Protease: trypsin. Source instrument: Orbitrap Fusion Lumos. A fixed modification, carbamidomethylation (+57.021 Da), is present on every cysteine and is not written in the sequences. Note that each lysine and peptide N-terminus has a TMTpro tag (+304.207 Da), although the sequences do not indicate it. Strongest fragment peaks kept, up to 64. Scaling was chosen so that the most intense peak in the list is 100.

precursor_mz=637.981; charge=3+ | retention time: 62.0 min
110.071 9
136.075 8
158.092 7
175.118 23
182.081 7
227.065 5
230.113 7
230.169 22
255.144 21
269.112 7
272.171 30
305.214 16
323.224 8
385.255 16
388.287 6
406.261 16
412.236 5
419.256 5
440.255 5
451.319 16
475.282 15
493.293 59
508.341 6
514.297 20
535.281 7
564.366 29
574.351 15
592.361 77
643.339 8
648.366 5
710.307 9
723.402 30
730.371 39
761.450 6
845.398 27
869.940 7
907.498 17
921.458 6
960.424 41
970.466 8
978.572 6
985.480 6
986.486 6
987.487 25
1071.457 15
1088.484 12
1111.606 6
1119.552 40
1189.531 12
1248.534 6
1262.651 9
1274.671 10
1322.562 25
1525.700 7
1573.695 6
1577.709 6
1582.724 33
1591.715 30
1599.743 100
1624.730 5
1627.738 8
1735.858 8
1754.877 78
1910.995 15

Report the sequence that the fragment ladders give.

Precursor record: m/z 637.981 | charge 3+ | neutral mass 1910.921 Da.

y series, read from the C-terminus, beginning at water plus a proton (19.018):
y1 175.118: +156.100 = R
y2 272.171: +97.053 = P
y3 385.255: +113.084 = L/I
y4 514.297: +129.042 = E
y5 643.339: +129.042 = E
y6 730.371: +87.032 = S
y7 845.398: +115.027 = D
y8 960.424: +115.026 = D
y9 1088.484: +128.060 = Q
y10 1189.531: +101.047 = T
Step from the final y ion to the whole peptide (MH+): 722.40 = a gap, not read here

b series, N-terminal end first, starting from the mass of a proton (1.007):
b1 406.261: +405.254 = T with the terminal +304.21
b2 493.293: +87.032 = S
b3 592.361: +99.068 = V
b4 723.402: +131.041 = M

matched_peptide = TSVMTQDDSEELPR; calculated_mass = 1910.922 Da. Telling L from I takes more than these masses.

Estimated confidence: 99%
Fragment matches:
175.118  y1
272.171  y2
385.255  y3
514.297  y4
643.339  y5
730.371  y6
845.398  y7
960.424  y8
1088.484  y9
1189.531  y10
406.261  b1
493.293  b2
592.361  b3
723.402  b4
158.092  y1-NH3
255.144  y2-NH3
1071.457  y9-NH3
475.282  b2-H2O
574.351  b3-H2O
564.366  a3
230.113  int. TQ
305.214  tag ion